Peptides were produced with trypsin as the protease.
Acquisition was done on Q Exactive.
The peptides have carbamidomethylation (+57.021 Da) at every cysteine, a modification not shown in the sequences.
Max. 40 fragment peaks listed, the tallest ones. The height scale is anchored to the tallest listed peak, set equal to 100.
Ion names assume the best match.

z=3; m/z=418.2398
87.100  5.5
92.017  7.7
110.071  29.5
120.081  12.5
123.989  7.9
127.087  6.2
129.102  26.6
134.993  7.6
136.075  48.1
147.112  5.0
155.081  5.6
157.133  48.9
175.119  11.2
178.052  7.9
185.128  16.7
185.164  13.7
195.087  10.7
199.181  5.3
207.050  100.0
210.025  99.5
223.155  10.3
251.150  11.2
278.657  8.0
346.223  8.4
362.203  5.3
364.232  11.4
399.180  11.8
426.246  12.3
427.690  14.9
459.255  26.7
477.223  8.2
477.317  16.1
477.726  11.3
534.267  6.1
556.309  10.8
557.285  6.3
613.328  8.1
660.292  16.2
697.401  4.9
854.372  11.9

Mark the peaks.
110.071 immonium H
129.102 y1-H2O+
136.075 immonium Y
147.112 y1+
223.155 a2+
251.150 b2+
278.657 y6++
346.223 b3-H2O+
362.203 y4+
364.232 b3+
459.255 y5+
477.317 b4+
556.309 y6+
613.328 y7+
697.401 b6+

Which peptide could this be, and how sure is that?
HILLYGPPGTGK, probability 0.95

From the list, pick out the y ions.
y1, y4, y5, y6 and y7.

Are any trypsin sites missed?
There are none.

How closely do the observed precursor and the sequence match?
We calculate m/z 418.2398, so the error is 0.0 ppm.

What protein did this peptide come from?
ATPase family AAA domain-containing protein 3B (ATAD3B, Q5T9A4, Homo sapiens), residues 347 to 358; it is shared, with other genes numbering 3.